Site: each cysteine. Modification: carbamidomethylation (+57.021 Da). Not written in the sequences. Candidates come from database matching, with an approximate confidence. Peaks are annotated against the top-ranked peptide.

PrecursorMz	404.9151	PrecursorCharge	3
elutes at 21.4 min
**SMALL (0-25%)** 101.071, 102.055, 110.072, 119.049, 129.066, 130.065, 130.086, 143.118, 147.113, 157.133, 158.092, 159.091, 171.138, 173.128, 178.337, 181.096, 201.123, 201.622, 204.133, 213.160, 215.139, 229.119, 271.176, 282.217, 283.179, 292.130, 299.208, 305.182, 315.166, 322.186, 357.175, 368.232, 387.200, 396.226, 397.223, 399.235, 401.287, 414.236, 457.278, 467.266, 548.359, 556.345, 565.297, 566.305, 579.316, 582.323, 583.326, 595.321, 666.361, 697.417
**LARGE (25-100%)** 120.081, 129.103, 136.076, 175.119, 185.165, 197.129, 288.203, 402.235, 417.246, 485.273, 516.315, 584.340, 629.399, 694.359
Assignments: {"102.055": "imm E", "158.092": "y(1)-NH3", "175.119": "y(1)", "185.165": "internal VL-CO", "201.123": "internal ID-CO", "213.160": "internal VL", "229.119": "internal ID", "271.176": "y(2)-NH3", "288.203": "y(2)", "299.208": "b(3)", "357.175": "internal GIDA", "396.226": "b(4)-H2O", "399.235": "y(3)-H2O", "414.236": "b(4)", "417.246": "y(3)", "457.278": "a(5)", "467.266": "b(5)-H2O", "485.273": "b(5)", "516.315": "y(4)", "556.345": "a(6)", "584.340": "b(6)", "629.399": "y(5)"}
Peptide candidates: {"KGIDAVLVEIR": 0.99}
Mods: none; Molecular formula: C54H97N15O16; Protein's organism: Vibrio cholerae

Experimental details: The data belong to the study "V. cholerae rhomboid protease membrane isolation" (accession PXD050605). organism=Vibrio cholerae O1 biovar El Tor str. N16961. Conditions of this sample: strain: N16961; material: membrane fraction; fraction: gel band 10. Digestion protease: trypsin. The instrument in this experiment was Orbitrap Fusion Lumos.